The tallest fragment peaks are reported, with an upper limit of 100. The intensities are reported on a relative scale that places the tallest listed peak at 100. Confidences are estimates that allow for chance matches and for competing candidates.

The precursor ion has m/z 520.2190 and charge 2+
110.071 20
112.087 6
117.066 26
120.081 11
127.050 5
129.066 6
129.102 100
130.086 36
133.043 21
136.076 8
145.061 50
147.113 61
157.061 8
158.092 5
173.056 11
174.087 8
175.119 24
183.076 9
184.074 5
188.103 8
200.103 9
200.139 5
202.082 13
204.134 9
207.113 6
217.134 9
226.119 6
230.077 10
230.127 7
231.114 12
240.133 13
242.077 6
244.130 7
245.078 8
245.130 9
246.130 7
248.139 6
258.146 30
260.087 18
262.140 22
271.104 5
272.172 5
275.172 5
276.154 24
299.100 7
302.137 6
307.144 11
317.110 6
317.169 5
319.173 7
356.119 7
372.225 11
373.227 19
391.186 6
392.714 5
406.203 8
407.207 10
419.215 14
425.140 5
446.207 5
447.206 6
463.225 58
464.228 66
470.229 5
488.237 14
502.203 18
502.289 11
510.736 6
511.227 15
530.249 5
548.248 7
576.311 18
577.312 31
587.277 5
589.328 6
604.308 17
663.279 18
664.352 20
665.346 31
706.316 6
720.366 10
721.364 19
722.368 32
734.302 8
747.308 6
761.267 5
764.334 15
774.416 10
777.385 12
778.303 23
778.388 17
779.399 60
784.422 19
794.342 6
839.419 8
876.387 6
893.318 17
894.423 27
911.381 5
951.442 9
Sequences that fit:
#1 RFDEDDDK 90%
Mods: none
Calculated mass: 1038.4254 Da
Matched intensity: 21%
Bond coverage: 4 of 7
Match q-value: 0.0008
Protein match: Liprin-alpha 1 (Ppfia1, B8QI33)
Location: 1190-1197
Species: Mus musculus
Observed mass: 1038.423 Da
Stretches of unproven order: R1-E4
Marked peaks: y1 147.113, y2 262.140, b4 548.248, b5 663.279, b6 778.303, b7 893.318, y1-H2O 129.102, y1-NH3 130.086, y2-H2O 244.130, b6-NH3 761.267, immonium R-NH3 112.087, immonium F 120.081
Further peaks fit a co-eluting peptide: SGDGGSLGSGSR (2+, m/z 518.74): b2 145.061, y1 175.119, b3 260.087, b4 317.110, y3 319.173, y4 406.203, y5 463.225, y6 576.311, y8 720.366, y9 777.385

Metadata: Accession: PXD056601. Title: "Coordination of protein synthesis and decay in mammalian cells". Sample origin: Mus musculus. The study asks how changes in global protein synthesis rates alter protein degradation and dilution rates in mammalian cells. It combines live-cell imaging and modelling with label-free proteomics of mouse fibroblasts (NIH/3T3) and mouse embryonic stem cells (CGR8) treated with cycloheximide or DMSO vehicle. The enzyme used for digestion was trypsin. Acquisition: HCD on Orbitrap Exploris 480.